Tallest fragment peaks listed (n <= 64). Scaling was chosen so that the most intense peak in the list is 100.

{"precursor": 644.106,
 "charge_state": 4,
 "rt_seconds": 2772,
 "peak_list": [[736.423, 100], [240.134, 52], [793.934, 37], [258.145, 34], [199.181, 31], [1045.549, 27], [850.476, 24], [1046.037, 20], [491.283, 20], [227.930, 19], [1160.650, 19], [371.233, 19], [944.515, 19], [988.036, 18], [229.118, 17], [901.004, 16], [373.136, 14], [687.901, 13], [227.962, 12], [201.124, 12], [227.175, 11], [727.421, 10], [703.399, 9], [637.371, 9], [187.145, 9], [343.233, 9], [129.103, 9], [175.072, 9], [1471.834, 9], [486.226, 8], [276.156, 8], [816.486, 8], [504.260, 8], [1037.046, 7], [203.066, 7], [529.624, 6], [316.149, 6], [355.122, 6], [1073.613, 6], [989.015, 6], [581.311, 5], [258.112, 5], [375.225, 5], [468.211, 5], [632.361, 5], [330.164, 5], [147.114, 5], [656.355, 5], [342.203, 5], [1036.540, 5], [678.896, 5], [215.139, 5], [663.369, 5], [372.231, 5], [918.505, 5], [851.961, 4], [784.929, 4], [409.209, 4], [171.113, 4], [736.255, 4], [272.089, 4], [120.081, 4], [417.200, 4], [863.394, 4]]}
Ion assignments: 147.114: y1 +K, 276.156: y2 +E, 375.225: y3 +V, 504.260: y4 +E, 632.361: y5 +K, 703.399: y6 +A, 816.486: y7 +L, 1073.613: y9 +KE, 1160.650: y10 +S, 637.371: y11++ +I, 687.901: y12++ +T, 1471.834: y13 +P, 736.423: y13++, 491.283: y13+++, 793.934: y14++ +D, 529.624: y14+++, 850.476: y15++ +I, 901.004: y16++ +T, 944.515: y17++ +S, 988.036: y18++ +S, 1045.549: y19++ +D, 258.145: b3 +GSL, 371.233: b4 +L, 129.103: y1-H2O, 678.896: y12-H2O++, 727.421: y13-H2O++, 784.929: y14-H2O++, 1036.540: y19-H2O++, 1037.046: y19-NH3++, 240.134: b3-H2O, 343.233: a4, 175.072: int. SS, 187.145: int. TI-CO, 199.181: int. LL-CO, 201.124: int. SL, 203.066: int. DS, 215.139: int. TI, 227.175: int. LL, 229.118: int. ID, 316.149: int. IDS, 330.164: int. TID, 342.203: int. LID, 417.200: int. STID
Top hit: GSLLIDSSTIDPTISKELAKEVEK (confident, 99%)
PTMs: none
Share of listed intensity explained: 81%
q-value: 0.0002
Order not shown by the fragments: G1-L3, K16-E17

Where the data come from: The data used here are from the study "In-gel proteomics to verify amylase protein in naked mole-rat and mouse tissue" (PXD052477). The study covers Mus musculus and Heterocephalus glaber. Conditions of this sample: extract: in-gel tryptic digest. Protein cleavage by trypsin. Note that the data were acquired on Orbitrap Exploris 480 with HCD fragmentation.